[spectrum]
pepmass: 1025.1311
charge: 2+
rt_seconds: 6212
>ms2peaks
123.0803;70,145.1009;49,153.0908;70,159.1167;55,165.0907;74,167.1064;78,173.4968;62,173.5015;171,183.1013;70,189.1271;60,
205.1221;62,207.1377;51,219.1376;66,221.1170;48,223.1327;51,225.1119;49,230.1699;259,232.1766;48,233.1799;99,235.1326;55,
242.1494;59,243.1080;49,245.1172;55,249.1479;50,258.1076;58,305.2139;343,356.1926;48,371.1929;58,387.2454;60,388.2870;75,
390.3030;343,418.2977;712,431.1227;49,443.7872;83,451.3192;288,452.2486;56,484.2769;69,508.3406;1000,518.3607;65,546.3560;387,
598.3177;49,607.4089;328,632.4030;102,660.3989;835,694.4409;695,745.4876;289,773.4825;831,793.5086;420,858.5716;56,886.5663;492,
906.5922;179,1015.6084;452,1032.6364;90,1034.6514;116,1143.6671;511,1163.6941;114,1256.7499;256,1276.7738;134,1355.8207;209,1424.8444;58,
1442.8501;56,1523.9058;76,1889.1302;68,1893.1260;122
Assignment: (tmtpro)-LQNILEQIVSVGK(tmtpro) (confidence 99%)
PTMs: a TMTpro tag on the N-terminus and a TMTpro tag on K13
Mass error: -0.7 ppm
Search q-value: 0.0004
Measured neutral mass: 2048.248 Da
Labelled peaks: 508.34 (y2); 660.40 (b3); 773.48 (b4); 418.30 (b1); 694.44 (y4); 1143.67 (b7); 886.57 (b5); 1015.61 (b6); 793.51 (y5); 546.36 (b2); 305.21 (whole tag); 390.30 (a1); 607.41 (y3); 745.49 (a4); 451.32 (y1); 1256.75 (b8); 1355.82 (b9); 906.59 (y6); 1276.77 (y9); 1034.65 (y7); 1163.69 (y8); 632.40 (a3); 1523.91 (b11-18); 484.28 (int. ILEQ); 518.36 (a2); 242.15 (int. QI); 1424.84 (b10-18); 371.19 (int. LEQ); 258.11 (int. EQ); 1442.85 (b10); 858.57 (a5); 243.11 (int. QN); 356.19 (int. QNI)

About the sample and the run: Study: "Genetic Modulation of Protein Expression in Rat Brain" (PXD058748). organism=Rattus norvegicus. Proteins were cut into peptides with trypsin. Instrument: Orbitrap Fusion, HCD.